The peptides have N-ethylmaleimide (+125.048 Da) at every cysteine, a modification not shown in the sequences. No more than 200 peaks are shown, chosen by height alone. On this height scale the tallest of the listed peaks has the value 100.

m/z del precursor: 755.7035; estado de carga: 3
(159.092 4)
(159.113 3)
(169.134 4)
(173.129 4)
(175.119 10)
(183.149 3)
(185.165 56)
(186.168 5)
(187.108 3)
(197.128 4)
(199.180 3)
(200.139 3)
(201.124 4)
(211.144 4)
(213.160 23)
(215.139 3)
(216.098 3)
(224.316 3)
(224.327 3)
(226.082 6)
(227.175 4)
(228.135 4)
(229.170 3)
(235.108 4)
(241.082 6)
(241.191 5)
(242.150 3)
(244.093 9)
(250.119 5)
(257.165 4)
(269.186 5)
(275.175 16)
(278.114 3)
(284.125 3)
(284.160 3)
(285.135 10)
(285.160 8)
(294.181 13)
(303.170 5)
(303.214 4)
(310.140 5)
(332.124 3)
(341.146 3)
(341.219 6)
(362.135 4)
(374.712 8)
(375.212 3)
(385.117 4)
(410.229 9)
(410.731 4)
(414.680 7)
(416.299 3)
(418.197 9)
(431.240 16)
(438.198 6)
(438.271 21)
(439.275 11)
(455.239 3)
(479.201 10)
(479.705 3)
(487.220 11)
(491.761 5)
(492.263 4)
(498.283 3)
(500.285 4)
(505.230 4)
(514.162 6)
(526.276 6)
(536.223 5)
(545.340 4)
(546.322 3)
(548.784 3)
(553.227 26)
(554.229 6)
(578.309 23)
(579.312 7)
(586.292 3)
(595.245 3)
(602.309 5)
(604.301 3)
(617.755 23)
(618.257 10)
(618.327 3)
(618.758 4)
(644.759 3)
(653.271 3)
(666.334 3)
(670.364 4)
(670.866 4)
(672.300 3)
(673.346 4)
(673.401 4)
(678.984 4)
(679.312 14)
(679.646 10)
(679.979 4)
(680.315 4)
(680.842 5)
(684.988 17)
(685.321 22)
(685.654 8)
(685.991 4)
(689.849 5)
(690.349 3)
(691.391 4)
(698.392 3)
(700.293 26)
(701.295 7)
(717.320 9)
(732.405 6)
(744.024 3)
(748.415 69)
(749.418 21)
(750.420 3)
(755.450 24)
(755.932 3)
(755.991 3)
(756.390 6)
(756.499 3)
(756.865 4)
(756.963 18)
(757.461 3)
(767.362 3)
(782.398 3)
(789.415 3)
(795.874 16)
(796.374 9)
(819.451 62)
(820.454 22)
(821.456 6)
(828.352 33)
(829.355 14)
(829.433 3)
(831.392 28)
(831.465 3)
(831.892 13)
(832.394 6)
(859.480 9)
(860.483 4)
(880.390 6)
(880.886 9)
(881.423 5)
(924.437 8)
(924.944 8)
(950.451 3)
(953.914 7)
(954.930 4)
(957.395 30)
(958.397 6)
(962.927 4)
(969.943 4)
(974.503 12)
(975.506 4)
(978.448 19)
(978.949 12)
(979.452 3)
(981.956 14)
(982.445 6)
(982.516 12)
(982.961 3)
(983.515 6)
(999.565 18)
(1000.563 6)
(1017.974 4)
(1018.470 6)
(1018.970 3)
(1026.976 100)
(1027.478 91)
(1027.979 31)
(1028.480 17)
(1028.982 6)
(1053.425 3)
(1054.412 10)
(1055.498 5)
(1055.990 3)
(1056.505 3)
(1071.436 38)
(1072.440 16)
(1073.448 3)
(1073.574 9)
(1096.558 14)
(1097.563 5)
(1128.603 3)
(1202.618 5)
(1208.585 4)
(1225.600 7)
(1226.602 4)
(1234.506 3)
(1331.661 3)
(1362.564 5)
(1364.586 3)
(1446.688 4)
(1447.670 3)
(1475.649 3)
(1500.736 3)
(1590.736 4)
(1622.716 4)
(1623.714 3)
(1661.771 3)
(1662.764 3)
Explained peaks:
* 294.18 = y2
* 431.24 = y3
* 578.31 = y4
* 691.39 = y5
* 748.42 = y6
* 374.71 = y6++
* 819.45 = y7
* 410.23 = y7++
* 982.52 = y8
* 491.76 = y8++
* 1096.56 = y9
* 548.78 = y9++
* 1225.60 = y10
* 1500.74 = y12
* 978.45 = y16++
* 1026.98 = y17++
* 684.99 = y17+++
* 213.16 = b2
* 604.30 = y10-H2O++
* 969.94 = y16-NH3++
* 1017.97 = y17-H2O++
* 1018.47 = y17-NH3++
* 185.17 = a2
* 242.15 = int AGI
* 310.14 = int PPD
* 341.15 = int PDQ
* 438.20 = int PPDQ
* 455.24 = int GIFH
* 553.23 = int PPDQD
* 700.29 = int PPDQDF
* 186.17 = a2 isotope
* 375.21 = y6++ isotope
* 410.73 = y7++ isotope
* 492.26 = y8++ isotope
* 554.23 = int PPDQD isotope
* 579.31 = y4 isotope
* 685.32 = y17+++ isotope
* 685.65 = y17+++ 2nd isotope
* 685.99 = y17+++ 3rd isotope
* 701.30 = int PPDQDF isotope
* 749.42 = y6 isotope
* 750.42 = y6 2nd isotope
* 820.45 = y7 isotope
* 821.46 = y7 2nd isotope
* 978.95 = y16++ isotope
* 979.45 = y16++ 2nd isotope
* 983.52 = y8 isotope
* 1018.97 = y17-NH3++ isotope
* 1027.48 = y17++ isotope
* 1027.98 = y17++ 2nd isotope
* 1028.48 = y17++ 3rd isotope
* 1097.56 = y9 isotope
* 1226.60 = y10 isotope
Interpretation: VIPPDQDFQENYAGIFHFK
Confidence: 0.99
Chemical formula: C107H149N25O30 | Share of listed intensity explained: 47% | Bonds covered: 12 of 18 | Protein: Calpain-B (CalpB, Q9VT65) | Position in protein: 333-351 | Observed mass: 2264.089 Da | Residues the ladder does not order: V1-I2, P4-D7, F8-Q9, F18-K19

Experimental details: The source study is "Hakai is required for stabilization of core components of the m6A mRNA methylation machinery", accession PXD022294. The sample originates from Drosophila melanogaster. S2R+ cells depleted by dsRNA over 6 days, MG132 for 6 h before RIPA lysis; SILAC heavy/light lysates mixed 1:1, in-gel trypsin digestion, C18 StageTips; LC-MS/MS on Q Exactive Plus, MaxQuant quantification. Sample details: strain: S2R+; material: cells; genotype: control knockdown (lacZ dsRNA). Digest: trypsin. The instrument in this experiment was Q Exactive Plus; ions were fragmented by HCD.